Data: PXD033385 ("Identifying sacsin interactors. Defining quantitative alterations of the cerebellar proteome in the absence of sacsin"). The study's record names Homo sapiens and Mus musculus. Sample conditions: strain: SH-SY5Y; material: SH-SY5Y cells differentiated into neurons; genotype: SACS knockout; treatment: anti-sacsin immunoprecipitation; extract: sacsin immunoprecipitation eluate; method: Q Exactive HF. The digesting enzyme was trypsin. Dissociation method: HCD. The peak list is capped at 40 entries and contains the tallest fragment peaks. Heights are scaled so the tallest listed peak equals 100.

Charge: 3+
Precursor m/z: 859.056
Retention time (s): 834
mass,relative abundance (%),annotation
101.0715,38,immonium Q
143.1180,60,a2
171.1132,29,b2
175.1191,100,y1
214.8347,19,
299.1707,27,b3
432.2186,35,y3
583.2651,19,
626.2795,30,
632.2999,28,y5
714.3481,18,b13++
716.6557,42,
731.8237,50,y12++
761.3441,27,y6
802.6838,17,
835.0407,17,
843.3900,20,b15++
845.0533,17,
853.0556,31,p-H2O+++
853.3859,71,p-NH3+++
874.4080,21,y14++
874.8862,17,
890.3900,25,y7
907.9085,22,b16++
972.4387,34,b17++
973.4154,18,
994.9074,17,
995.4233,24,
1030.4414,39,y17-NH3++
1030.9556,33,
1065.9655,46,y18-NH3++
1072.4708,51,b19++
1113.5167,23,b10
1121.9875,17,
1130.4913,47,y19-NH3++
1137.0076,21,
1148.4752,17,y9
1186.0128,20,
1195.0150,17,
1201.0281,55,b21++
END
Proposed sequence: GLQEAAEERESAREEEEAEQER
Match confidence: 90%
Could also be: none
Backbone bonds with an ion: 10 of 21; Organism: Homo sapiens; Observed mass: 2574.146 Da; Residues the ladder does not order: G1-L2, E4-E8, R9-E10, S11-R13, A18-E19, Q20-E21